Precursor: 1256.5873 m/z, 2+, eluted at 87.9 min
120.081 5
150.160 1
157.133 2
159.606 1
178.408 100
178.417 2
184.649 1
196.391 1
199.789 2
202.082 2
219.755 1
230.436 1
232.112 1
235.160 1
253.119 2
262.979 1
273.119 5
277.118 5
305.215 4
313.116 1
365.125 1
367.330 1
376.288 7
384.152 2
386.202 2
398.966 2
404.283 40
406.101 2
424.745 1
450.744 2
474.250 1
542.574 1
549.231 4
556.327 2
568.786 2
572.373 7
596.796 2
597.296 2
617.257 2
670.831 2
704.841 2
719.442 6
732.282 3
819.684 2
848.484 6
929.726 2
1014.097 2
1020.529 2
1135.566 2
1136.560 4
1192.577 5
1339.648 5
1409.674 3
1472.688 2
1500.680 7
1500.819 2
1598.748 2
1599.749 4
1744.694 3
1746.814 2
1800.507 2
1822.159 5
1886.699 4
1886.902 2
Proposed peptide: (tmtpro)-VPAFEGDDGFC(cam)VFESNAIAY
Confidence: confident
Modifications: a TMTpro tag on the N-terminus and carbamidomethylation on C11
Monoisotopic mass: 2511.1589 Da
Mass error: +0.5 ppm
Explained intensity: 35%
Cleavages seen: 10 of 19
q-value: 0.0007
From protein: Elongation factor 1-gamma (EEF1G, P26641)
Location: 58-77
Fragment ions: {"Imm-F": 120.081, "y2": 253.119, "int. SNA": 273.119, "intact tag": 305.215, "a1": 376.288, "int. SNAI": 386.202, "b1": 404.283, "b3": 572.373, "int. PAFEGD": 617.257, "b4": 719.442, "b5": 848.484, "b7": 1020.529, "b8": 1135.566, "b9": 1192.577, "b10": 1339.648, "b12": 1598.748, "b12+i": 1599.749}

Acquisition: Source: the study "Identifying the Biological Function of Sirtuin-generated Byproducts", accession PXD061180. Species of origin: Homo sapiens. The study asks whether O-acetyl-ADP-ribose, a byproduct of sirtuin deacetylation, and related metabolites bind proteins. HCT116 cell lysates were treated with water or each metabolite, heated over a temperature gradient, and the soluble proteome was quantified in one TMTpro multiplex using a proteome integral solubility (PISA) assay. The runs are basic reversed-phase fractions of that single multiplex. Experimental condition: strain: HCT116; material: cell lysate; extract: soluble fraction after 48-58 °C heat gradient; multiplexed treatments: water control, O-acetyl-ADP-ribose, ADP-ribose, nicotinamide, NAD, AMP (1 mM each). Digestion of the proteins employed trypsin. Note that the data were acquired on Orbitrap Fusion Lumos with HCD fragmentation.